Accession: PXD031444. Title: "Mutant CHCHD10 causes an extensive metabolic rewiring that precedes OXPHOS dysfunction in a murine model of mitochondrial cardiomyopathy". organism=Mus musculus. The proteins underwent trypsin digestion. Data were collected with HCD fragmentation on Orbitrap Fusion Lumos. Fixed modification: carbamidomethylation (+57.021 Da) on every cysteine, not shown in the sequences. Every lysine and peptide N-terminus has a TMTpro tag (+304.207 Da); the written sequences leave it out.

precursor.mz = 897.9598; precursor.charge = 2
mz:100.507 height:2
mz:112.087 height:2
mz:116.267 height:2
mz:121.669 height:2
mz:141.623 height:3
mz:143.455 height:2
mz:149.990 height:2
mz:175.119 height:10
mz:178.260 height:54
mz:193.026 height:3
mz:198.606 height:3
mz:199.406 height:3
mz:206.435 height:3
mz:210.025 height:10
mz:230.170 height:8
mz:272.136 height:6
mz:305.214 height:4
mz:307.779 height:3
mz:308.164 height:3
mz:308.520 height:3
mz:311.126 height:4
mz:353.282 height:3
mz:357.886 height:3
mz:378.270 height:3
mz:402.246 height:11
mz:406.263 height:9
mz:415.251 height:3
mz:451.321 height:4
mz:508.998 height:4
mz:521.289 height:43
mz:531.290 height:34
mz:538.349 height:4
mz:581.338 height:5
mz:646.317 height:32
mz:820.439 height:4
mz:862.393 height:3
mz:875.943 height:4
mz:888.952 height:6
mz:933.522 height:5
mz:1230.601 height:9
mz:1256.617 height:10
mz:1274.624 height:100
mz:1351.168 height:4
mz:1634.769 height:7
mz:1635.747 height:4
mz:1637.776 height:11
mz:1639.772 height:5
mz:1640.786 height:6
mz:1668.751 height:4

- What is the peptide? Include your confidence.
  TDPTTLTDDEINR (confidence 0.99)

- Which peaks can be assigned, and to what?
  1274.624 → y11
521.289 → b2
531.290 → y4
646.317 → y5
402.246 → y3
175.119 → y1
1256.617 → y11-18
406.263 → b1
272.136 → y2-17
888.952 → precursor-18(2+)
933.522 → b6
305.214 → tag ion
820.439 → b5
862.393 → y7
378.270 → a1
112.087 → imm. R-17

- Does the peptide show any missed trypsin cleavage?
  Zero missed sites.

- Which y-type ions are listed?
  y1, y3, y4, y5, y7 and y11.

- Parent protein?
  C-1-tetrahydrofolate synthase, cytoplasmic (Mthfd1, Q922D8), residues 505 to 517.

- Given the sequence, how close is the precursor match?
  Computed m/z 897.9557, giving +4.6 ppm error.